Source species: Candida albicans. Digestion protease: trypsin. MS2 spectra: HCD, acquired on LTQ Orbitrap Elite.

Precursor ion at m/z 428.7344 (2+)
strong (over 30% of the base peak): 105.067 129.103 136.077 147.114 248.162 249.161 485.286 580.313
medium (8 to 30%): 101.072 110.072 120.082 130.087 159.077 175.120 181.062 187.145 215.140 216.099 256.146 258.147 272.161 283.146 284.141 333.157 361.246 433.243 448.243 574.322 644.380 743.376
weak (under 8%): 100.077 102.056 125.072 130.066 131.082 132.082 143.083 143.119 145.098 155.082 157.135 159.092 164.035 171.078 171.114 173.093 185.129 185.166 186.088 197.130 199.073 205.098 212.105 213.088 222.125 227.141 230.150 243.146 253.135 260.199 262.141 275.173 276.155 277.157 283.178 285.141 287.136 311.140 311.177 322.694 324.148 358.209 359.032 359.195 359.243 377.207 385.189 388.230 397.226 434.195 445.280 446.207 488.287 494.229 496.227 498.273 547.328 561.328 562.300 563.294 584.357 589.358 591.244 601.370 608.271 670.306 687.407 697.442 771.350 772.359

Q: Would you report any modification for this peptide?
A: No, nothing to report.

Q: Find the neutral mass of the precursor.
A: 855.454 Da, where the mass equals 2 times (m/z − 1.00728).

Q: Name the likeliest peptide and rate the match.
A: IYFGQTK - 98%

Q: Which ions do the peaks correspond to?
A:
- imm. Q, 101.072
- imm. F, 120.082
- y1-H2O, 129.103
- y1-NH3, 130.087
- imm. Y, 136.077
- y1, 147.114
- y2-H2O, 230.150
- y2, 248.162
- a2, 249.161
- b2, 277.157
- internal GQT, 287.136
- internal FGQ, 333.157
- y3-H2O, 358.209
- y3-NH3, 359.195
- y4, 433.243
- y5-H2O, 562.300
- y5, 580.313
- y6, 743.376

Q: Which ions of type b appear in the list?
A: b2.

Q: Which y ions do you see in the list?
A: y1, y2, y4, y5 and y6.

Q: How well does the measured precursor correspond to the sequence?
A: Error in ppm: +6.1 (calculated m/z 428.7318).

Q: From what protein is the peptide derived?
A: Aminomethyltransferase (GCV1, A0A1D8PPW9), residues 182 to 188.